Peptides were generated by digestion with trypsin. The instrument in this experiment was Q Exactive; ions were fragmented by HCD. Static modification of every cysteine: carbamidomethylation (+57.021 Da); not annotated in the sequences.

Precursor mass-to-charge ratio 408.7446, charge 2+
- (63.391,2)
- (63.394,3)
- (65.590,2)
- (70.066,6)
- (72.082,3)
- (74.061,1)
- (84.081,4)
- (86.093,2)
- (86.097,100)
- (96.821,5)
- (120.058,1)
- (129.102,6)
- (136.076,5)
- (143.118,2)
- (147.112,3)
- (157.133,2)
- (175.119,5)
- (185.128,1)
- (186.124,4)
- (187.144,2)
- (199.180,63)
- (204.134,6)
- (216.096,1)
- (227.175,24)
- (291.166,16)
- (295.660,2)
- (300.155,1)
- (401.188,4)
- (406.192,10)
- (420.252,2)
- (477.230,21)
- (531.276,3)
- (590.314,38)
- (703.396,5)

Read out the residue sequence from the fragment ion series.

The 2+ precursor at m/z 408.7446 corresponds to a neutral mass of 815.475 Da.

y ladder as read from the C-terminus, with water plus a proton (19.018) as the base:
y1 147.112: +128.094 = K
y2 204.134: +57.022 = G
y3 291.166: +87.032 = S
y4 406.192: +115.026 = D
y5 477.230: +71.038 = A
y6 590.314: +113.084 = L/I
y7 703.396: +113.082 = L/I
Gap between the last y ion and the whole peptide (MH+): 113.09 = L/I

LLIADSGK, calculated mass 815.475 Da, is the peptide that was matched. The masses do not tell L from I, so that choice is not read from the ladders.

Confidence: 99%
Peaks accounted for:
147.112 y1
204.134 y2
291.166 y3
406.192 y4
477.230 y5
590.314 y6
295.660 y6(2+)
703.396 y7
227.175 b2
129.102 y1-18
186.124 y2-18
199.180 a2
157.133 int. IA-28
185.128 int. IA
300.155 int. IAD
84.081 K-17 immonium
86.097 L/I immonium